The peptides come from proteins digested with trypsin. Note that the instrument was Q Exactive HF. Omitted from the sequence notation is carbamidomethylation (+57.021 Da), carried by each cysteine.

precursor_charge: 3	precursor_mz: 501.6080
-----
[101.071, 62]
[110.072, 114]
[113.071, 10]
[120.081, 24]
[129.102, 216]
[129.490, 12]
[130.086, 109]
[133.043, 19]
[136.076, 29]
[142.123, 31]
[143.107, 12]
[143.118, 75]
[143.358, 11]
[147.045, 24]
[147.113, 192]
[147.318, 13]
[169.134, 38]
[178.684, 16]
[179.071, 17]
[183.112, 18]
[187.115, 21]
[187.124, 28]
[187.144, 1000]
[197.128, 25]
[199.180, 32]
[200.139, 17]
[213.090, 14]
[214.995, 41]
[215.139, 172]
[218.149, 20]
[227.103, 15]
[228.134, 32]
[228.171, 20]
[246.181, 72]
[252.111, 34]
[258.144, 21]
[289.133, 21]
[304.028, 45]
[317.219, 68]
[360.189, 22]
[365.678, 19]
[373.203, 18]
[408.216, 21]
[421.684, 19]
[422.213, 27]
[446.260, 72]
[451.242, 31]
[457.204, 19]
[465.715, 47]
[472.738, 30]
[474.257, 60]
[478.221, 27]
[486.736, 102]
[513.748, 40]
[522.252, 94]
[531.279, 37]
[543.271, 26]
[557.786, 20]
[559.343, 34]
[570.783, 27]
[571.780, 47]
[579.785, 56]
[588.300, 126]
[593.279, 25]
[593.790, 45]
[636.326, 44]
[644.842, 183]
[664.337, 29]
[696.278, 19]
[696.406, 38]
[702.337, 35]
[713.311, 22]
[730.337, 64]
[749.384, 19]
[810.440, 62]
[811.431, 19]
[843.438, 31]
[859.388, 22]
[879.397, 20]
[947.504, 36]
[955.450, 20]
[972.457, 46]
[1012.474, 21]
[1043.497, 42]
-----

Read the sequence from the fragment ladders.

Precursor (3+) at m/z 501.6080: neutral mass 1501.802 Da.

Reading the y ions from the C-terminus, with water plus a proton (19.018) as the start:
y1 147.113: +128.095 = K
y2 246.181: +99.068 = V
y3 317.219: +71.038 = A
y4 446.260: +129.041 = E
y5 559.343: +113.083 = L/I
y6 696.406: +137.063 = H
y7 810.440: +114.034 = N
y8 947.504: +137.064 = H
Last y ion to MH+: 555.31 = a stretch that the mass alone does not identify

Combined: [555.31 Da]HNHLEAVK. These steps give only the mass of each gap. I and L are not distinguished.

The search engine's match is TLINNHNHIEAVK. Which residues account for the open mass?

555.31 = TLINN (calculated 555.302)
The peptide's calculated mass is 1501.800 Da.

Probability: 0.99
Ion assignments: 110.07 imm H, 129.10 y1-H2O, 130.09 y1-NH3, 147.11 y1, 187.14 a2, 197.13 b2-H2O, 200.14 int(IN-CO), 215.14 b2, 228.13 int(IN), 228.17 y2-H2O, 246.18 y2, 252.11 int(NH), 317.22 y3, 446.26 y4, 472.74 b8++, 474.26 y8++, 531.28 y9++, 559.34 y5, 579.79 y10-NH3++, 588.30 y10++, 636.33 y11-NH3++, 644.84 y11++, 696.41 y6, 810.44 y7, 947.50 y8